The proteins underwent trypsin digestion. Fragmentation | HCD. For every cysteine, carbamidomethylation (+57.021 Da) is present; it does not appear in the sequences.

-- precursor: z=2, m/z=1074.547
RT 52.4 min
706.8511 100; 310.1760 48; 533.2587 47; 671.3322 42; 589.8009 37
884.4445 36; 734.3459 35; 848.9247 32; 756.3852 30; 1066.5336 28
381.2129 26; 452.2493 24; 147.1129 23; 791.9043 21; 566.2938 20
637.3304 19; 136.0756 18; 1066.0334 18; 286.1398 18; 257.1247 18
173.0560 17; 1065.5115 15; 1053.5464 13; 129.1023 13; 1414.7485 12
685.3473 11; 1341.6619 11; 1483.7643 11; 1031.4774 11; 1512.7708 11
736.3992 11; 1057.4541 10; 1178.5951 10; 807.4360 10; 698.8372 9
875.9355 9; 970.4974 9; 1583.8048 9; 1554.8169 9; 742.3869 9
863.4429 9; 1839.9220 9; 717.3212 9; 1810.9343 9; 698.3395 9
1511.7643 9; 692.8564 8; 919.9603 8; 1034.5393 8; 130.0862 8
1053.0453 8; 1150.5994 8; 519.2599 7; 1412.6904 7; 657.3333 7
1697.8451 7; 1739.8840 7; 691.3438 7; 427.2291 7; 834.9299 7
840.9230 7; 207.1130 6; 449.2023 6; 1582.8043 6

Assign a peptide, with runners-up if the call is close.
(carb)-ELYERPPHLYAVANAAYK [secure, 99%]

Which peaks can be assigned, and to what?
129.1023 y1-H2O
130.0862 y1-NH3
136.0756 immonium Y
147.1129 y1
173.0560 b1
257.1247 internal ANA
286.1398 b2
310.1760 y2
381.2129 y3
449.2023 b3
452.2493 y4
566.2938 y5
589.8009 b9²⁺
637.3304 y6
671.3322 b10²⁺
698.3395 b11-NH3²⁺
698.8372 b11-NH3²⁺ 13C
706.8511 b11²⁺
717.3212 b5-NH3
734.3459 b5
736.3992 y7
756.3852 b12²⁺
791.9043 b13²⁺
807.4360 y8
848.9247 b14²⁺
875.9355 b15-NH3²⁺
884.4445 b15²⁺
919.9603 b16²⁺
970.4974 y9
1065.5115 b8
1066.0334 parent-NH3²⁺
1066.5336 parent-NH3²⁺ 13C
1150.5994 a9
1178.5951 b9
1341.6619 b10
1412.6904 b11
1414.7485 y13
1483.7643 a12
1511.7643 b12
1512.7708 b12 13C
1582.8043 b13
1583.8048 b13 13C

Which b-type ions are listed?
b1, b2, b3, b5, b8, b9, b10, b11, b12, b13, b14, b15 and b16.

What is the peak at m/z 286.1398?
Ion b2 is the peak at m/z 286.1398: the first 2 residues (EL), charge 1+.

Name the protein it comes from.
Unconventional myosin-Ig (MYO1G, B0I1T2), residues 70 to 87.

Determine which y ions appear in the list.
y1, y2, y3, y4, y5, y6, y7, y8, y9 and y13.